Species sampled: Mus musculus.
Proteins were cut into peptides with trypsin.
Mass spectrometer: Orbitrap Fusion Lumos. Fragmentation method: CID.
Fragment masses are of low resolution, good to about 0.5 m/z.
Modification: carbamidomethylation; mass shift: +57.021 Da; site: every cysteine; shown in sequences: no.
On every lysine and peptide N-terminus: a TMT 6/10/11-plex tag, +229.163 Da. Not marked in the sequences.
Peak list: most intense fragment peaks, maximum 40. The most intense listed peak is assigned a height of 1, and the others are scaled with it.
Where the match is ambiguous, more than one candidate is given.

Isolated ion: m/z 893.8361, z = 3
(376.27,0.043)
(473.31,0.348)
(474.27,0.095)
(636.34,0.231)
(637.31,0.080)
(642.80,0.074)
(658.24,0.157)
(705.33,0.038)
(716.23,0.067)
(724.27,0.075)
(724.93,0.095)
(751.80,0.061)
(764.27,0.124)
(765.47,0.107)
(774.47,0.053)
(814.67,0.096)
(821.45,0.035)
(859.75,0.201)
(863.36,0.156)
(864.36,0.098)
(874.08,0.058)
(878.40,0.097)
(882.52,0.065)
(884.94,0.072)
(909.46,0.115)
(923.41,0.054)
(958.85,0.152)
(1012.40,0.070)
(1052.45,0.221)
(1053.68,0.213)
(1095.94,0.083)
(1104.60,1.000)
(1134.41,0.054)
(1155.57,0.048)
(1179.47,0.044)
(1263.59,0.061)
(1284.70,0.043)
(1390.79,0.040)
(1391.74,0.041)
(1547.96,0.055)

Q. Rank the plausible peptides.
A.
#1 SIAGFFAEPIQGVNGVVQYPK 0.99

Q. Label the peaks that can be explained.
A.
376.27: y1
473.31: y2
474.27: y2 isotope
636.34: y3
637.31: y3 isotope
705.33: b5
724.27: b12++
764.27: y4
814.67: y13++
859.75: b15++
863.36: y5
864.36: y5 isotope
909.46: b16++
923.41: b7
958.85: b17++
1052.45: b8
1390.79: b11
1391.74: b11 isotope

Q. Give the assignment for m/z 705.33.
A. The peak at m/z 705.33 comes from b5, that is, the first 5 residues (SIAGF), charge 1+.

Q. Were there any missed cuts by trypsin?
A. Missed cleavages: none.